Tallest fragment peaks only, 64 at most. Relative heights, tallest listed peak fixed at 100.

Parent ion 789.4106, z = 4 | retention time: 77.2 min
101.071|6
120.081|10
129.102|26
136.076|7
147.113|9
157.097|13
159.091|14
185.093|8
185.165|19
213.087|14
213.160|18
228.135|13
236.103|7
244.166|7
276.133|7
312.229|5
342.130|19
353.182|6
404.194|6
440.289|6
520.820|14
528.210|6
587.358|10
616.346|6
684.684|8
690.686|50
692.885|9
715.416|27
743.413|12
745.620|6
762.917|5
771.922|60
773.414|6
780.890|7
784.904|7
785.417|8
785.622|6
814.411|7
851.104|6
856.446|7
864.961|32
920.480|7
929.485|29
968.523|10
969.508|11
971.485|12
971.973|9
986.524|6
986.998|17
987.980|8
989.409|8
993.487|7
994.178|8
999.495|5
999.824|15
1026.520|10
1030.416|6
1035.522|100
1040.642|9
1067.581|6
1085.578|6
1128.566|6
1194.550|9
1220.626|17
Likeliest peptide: VIVQFQPSSVPDEWGTTQDGQTRPRVVK [99%]
Monoisotopic mass: 3153.6207 Da
Matched intensity: 79%
Cleavages seen: 16 of 27
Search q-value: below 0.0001
From protein: SEC23-interacting protein (Sec23ip, Q6NZC7)
Residues: 394-421
Stretches of unproven order: V1-I2, P7-S8, T17-D19, G20-V27
Peak annotations: y1 at 147.113, y9 at 1040.642, y9++ at 520.820, y12++ at 692.885, y13++ at 743.413, y14++ at 771.922, y15++ at 864.961, y16++ at 929.485, y17++ at 986.998, y18++ at 1035.522, y18+++ at 690.686, y20++ at 1128.566, y22++ at 1220.626, b2 at 213.160, b3 at 312.229, b4 at 440.289, b5 at 587.358, b6 at 715.416, b9 at 986.524, y1-H2O at 129.102, y14-H2O++ at 762.917, y15-NH3++ at 856.446, y16-H2O++ at 920.480, y18-H2O++ at 1026.520, b9-H2O at 968.523, b9-NH3 at 969.508, b10-H2O at 1067.581, a2 at 185.165, precursor-H2O++++ at 784.904, PS-CO internal at 157.097, PS internal at 185.093, PD internal at 213.087, VQ internal at 228.135, QF internal at 276.133, PDE internal at 342.130, QFQ internal at 404.194, PDEW internal at 528.210, Q immonium at 101.071, F immonium at 120.081, W immonium at 159.091

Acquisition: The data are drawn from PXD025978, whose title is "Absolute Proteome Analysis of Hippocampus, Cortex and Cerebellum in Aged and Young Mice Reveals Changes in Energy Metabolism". Sample species: Mus musculus. Sample details: strain: C57BL/10J; extract: SDS lysate, MED FASP LysC and trypsin digest. The peptides result from digestion with trypsin. Tandem mass spectra were obtained on Q Exactive HF by means of HCD fragmentation.